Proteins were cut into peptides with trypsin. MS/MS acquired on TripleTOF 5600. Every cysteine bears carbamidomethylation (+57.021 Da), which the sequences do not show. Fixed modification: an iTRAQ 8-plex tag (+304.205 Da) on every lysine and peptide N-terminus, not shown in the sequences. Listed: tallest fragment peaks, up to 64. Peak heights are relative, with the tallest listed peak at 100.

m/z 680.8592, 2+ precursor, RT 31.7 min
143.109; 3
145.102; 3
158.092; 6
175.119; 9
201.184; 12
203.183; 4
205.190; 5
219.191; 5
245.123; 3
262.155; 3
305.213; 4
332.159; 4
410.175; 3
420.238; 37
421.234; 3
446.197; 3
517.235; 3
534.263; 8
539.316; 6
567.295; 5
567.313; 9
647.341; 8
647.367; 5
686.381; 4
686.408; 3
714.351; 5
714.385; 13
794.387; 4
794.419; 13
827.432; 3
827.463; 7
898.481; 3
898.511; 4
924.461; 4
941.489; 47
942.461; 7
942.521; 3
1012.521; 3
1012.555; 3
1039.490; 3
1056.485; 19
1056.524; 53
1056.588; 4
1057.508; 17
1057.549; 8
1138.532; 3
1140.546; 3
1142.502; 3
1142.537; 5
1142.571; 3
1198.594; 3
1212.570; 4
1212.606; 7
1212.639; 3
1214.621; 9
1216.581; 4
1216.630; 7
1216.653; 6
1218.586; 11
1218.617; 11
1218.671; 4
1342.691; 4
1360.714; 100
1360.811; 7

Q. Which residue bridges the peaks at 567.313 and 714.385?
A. The distance between the peaks is 147.072, which fits the residue mass of phenylalanine (F), 147.068.

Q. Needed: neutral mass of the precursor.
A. That works out to 1359.704 Da: (m/z − 1.00728) × 2.

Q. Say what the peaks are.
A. y1-NH3 at 158.092 | y1 at 175.119 | y2-NH3 at 245.123 | y2 at 262.155 | intact tag at 305.213 | y3-NH3 at 332.159 | b1 at 420.238 | y4-NH3 at 446.197 | y5-NH3 at 517.235 | y5 at 534.263 | a2 at 539.316 | b2 at 567.313 | y6 at 647.341 | a3 at 686.381 | b3 at 714.385 | y7 at 794.419 | b4 at 827.463 | b5 at 898.511 | y8-NH3 at 924.461 | y8 at 941.489 | b6 at 1012.555 | p at 1360.714

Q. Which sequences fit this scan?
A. DFFLANSSR (99%)

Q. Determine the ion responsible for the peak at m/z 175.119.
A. Identity of m/z 175.119: y1 - the last residue (R), charge 1+.

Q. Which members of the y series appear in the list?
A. y1, y2, y5, y6, y7 and y8.